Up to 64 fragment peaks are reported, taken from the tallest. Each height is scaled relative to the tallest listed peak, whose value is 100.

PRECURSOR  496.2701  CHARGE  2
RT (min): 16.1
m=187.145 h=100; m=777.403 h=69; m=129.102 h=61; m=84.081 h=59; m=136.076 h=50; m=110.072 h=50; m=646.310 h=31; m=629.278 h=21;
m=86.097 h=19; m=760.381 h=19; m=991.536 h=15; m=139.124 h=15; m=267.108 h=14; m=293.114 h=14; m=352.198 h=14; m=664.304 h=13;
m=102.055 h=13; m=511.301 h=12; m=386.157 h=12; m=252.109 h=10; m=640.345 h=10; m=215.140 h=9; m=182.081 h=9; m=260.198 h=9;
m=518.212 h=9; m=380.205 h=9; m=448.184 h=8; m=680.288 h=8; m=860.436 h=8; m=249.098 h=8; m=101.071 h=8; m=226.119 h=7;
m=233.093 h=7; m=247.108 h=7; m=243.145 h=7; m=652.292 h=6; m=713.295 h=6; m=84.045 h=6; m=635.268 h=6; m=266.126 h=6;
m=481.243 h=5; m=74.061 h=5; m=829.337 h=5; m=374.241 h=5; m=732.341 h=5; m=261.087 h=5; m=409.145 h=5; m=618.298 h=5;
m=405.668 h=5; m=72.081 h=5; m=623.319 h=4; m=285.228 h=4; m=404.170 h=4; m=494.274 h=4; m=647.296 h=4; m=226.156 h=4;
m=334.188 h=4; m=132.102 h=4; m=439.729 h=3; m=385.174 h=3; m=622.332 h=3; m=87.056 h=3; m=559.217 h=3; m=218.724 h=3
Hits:
1) TIHEHNKL 0.99
Modifications: none | Elemental formula: C43H70N14O13 | Monoisotopic mass: 990.5247 Da | Intensity explained: 62% | Backbone bonds with an ion: 6 of 7 | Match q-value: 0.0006 | From protein: Integrator complex subunit 13 (INTS13, Q9NVM9) | Precursor neutral mass: 990.526 Da
Peak annotations: 132.102 y1+ | 260.198 y2+ | 374.241 y3+ | 511.301 y4+ | 640.345 y5+ | 777.403 y6+ | 215.140 b2+ | 352.198 b3+ | 481.243 b4+ | 618.298 b5+ | 732.341 b6+ | 860.436 b7+ | 494.274 y4-NH3+ | 622.332 y5-H2O+ | 623.319 y5-NH3+ | 760.381 y6-NH3+ | 334.188 b3-H2O+ | 74.061 a1+ | 187.145 a2+ | 991.536 precursor+ | 243.145 internal NK | 249.098 internal HE-H2O | 252.109 internal HN | 267.108 internal HE | 380.205 internal HNK | 386.157 internal HEH-H2O | 404.170 internal HEH | 518.212 internal HEHN | 84.045 imm. E-H2O | 84.081 imm. K-NH3 | 86.097 imm. L/I | 87.056 imm. N | 102.055 imm. E | 110.072 imm. H

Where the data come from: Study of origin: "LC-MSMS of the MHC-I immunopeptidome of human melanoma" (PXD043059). Biological source: Homo sapiens. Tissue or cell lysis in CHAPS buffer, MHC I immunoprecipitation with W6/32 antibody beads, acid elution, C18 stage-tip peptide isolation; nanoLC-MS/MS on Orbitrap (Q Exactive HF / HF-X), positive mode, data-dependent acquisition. The sample: extract: MHC class I immunoprecipitated peptides. Proteolytic digestion was not part of the sample preparation.